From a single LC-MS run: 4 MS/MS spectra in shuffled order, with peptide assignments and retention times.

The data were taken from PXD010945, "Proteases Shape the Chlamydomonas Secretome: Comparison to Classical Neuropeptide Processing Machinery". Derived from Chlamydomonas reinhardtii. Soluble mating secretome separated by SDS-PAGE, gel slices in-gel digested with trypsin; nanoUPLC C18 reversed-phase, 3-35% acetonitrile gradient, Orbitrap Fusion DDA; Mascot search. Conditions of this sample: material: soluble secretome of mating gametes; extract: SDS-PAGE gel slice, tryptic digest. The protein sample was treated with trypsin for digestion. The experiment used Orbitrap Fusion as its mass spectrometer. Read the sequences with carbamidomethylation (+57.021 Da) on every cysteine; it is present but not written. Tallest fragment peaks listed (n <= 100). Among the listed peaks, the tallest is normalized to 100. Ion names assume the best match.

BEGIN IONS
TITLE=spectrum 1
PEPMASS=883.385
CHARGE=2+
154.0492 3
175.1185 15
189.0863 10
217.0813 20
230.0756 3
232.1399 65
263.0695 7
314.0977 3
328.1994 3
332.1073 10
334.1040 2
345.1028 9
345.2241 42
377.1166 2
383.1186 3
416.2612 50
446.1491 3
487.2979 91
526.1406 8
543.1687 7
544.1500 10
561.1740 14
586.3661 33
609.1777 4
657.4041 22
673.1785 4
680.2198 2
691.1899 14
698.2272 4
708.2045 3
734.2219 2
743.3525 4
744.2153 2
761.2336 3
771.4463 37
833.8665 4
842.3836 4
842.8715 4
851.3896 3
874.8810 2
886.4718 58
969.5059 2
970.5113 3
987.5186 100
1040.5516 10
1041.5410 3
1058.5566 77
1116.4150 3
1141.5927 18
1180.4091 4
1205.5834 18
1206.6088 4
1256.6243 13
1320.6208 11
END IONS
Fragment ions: y10 = 987.5186, y5 = 487.2979, y11 = 1058.5566, y2 = 232.1399, y9 = 886.4718, y4 = 416.2612, y3 = 345.2241, y8 = 771.4463, y6 = 586.3661, y7 = 657.4041, b2 = 217.0813, y12 = 1205.5834, y12-CH4SO = 1141.5927, y1 = 175.1185, b6-NH3 = 691.1899, b5 = 561.1740, y13-CH4SO = 1256.6243, y13 = 1320.6208, a2 = 189.0863, b3 = 332.1073, y11-H2O = 1040.5516, b5-NH3 = 544.1500, int. DND = 345.1028, int. DM[Oxidation] = 263.0695, b5-H2O = 543.1687, b11 = 1180.4091, b4 = 446.1491, int. DN = 230.0756, p-CH4SO++ = 851.3896, b7-H2O = 761.2336, b3-H2O = 314.0977, y10-H2O M+1 = 970.5113, y3-NH3 = 328.1994, y10-H2O = 969.5059, int. DM[Oxidation]A = 334.1040
Potential peptides:
1) SEDNDM[Oxidation]ATDNAVAALGR 0.99
RT: 65.0 min

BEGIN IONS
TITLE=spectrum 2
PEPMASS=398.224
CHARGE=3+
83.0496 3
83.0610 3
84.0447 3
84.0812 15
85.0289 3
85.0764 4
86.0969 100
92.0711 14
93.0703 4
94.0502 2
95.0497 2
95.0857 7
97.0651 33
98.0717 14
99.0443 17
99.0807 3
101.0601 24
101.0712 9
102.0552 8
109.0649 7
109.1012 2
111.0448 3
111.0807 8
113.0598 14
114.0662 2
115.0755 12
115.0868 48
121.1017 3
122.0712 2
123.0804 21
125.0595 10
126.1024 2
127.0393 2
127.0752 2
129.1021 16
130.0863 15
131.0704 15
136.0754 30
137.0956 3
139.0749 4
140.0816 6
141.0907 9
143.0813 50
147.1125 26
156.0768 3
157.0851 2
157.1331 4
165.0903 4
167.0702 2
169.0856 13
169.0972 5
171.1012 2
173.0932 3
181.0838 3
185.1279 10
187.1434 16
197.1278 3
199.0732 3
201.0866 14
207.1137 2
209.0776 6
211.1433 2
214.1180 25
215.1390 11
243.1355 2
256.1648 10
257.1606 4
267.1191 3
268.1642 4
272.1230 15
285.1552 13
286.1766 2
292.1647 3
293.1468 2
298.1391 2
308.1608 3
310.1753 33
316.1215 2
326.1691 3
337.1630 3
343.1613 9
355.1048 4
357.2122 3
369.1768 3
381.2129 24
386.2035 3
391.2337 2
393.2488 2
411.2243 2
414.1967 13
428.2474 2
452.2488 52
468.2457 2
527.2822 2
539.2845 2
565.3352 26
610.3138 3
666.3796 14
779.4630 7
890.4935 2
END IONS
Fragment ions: imm. L/I = 86.0969, y4 = 452.2488, b2 = 143.0813, a2 = 115.0868, y2 = 310.1753, imm. Y = 136.0754, y5 = 565.3352, y1 = 147.1125, b3 = 214.1180, y3 = 381.2129, y1-H2O = 129.1021, int. LT-CO = 187.1434, int. AAE = 272.1230, y1-NH3 = 130.0863, imm. K-NH3 = 84.0812, y6 = 666.3796, int. AE = 201.0866, b4 = 285.1552, b5 = 414.1967, int. LT = 215.1390, int. LAA = 256.1648, int. LA = 185.1279, int. AAAE = 343.1613, imm. E = 102.0552, y7 = 779.4630, a4 = 257.1606, int. LA-CO = 157.1331, int. TLA-H2O = 268.1642, imm. E-H2O = 84.0447, int. LT-H2O = 197.1278, int. AE-CO = 173.0932, a5 = 386.2035, y2-H2O = 292.1647, int. TLAA = 357.2122, b7-H2O = 610.3138, b6 = 527.2822, int. EL = 243.1355, int. TLA = 286.1766, y8-H2O = 890.4935, y2-NH3 = 293.1468
Potential peptides:
1) AAAAELTLAAYK 0.99
RT: 78.6 min

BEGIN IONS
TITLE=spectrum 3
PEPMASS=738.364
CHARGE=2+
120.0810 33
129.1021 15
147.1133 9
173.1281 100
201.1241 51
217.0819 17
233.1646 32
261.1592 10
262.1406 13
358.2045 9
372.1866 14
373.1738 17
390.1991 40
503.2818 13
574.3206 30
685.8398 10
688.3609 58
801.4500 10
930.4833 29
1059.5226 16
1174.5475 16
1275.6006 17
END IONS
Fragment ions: a2 = 173.1281, y6 = 688.3609, b2 = 201.1241, y3 = 390.1991, y5 = 574.3206, y8 = 930.4833, int. TD = 217.0819, y11 = 1275.6006, y3-NH3 = 373.1738, y9 = 1059.5226, y10 = 1174.5475, y1-H2O = 129.1021, y3-H2O = 372.1866, y4 = 503.2818, y2 = 262.1406, y12-H2O++ = 685.8398, y7 = 801.4500, y1 = 147.1133
Potential peptides:
1) SLTDEEINAIQDK 0.99
RT: 74.5 min

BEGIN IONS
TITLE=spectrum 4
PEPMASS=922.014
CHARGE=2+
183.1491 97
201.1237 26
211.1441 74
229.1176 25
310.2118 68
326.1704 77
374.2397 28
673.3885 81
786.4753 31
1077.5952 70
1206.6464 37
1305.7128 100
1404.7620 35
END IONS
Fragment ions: y12 = 1305.7128, int. LP-CO = 183.1491, y7 = 673.3885, b3 = 326.1704, int. LP = 211.1441, y10 = 1077.5952, int. PIV = 310.2118, y11 = 1206.6464, y13 = 1404.7620, y8 = 786.4753, y4 = 374.2397, a2 = 201.1237, b2 = 229.1176
Potential peptides:
1) DLPIVVEYQIGELGAVK 0.99
RT: 134.7 min